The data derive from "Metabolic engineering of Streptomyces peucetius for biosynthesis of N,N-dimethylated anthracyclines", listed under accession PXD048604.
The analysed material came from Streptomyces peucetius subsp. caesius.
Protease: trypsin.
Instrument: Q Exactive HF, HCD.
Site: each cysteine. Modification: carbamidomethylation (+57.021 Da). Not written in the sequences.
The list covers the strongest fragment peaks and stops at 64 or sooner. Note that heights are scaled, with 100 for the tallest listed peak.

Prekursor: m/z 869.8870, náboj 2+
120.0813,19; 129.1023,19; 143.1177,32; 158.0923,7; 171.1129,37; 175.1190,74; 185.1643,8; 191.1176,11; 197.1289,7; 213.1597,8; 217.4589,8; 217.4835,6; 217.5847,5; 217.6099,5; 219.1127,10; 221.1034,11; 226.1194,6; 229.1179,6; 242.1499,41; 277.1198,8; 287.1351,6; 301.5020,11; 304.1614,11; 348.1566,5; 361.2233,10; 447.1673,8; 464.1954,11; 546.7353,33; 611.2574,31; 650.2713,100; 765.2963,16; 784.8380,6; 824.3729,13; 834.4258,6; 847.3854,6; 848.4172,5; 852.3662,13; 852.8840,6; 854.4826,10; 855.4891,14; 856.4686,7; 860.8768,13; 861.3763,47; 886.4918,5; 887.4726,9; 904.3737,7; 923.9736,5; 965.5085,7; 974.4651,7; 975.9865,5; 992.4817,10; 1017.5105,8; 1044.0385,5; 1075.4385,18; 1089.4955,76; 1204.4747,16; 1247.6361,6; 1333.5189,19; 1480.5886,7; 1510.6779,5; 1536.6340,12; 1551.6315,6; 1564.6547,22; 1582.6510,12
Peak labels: {"650.2713": "y4", "1089.4955": "b10", "175.1190": "y1", "861.3763": "precursor-17^2", "242.1499": "b3", "171.1129": "b2", "546.7353": "y8^2", "143.1177": "a2", "611.2574": "y9^2", "1564.6547": "b13", "1333.5189": "y10-17", "120.0813": "imm. F", "1075.4385": "y8-17", "1204.4747": "y9-17", "765.2963": "y5", "860.8768": "precursor-18^2", "464.1954": "y3", "304.1614": "y2", "191.1176": "int. AF-28", "219.1127": "int. AF", "447.1673": "y3-17", "277.1198": "int. FE", "1480.5886": "y11-17", "904.3737": "y6-17", "158.0923": "y1-17", "974.4651": "b9", "1551.6315": "y12-17", "287.1351": "y2-17", "784.8380": "y12^2", "348.1566": "int. AFE"}
Best match: GLAFEEGNRDWCER (99%)
Calculated monoisotopic mass: 1737.7529 Da | Mass error: +3.8 ppm | Matched intensity: 72% | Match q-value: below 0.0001 | Residues the ladder does not order: G1-L2, F4-E5, G7-R9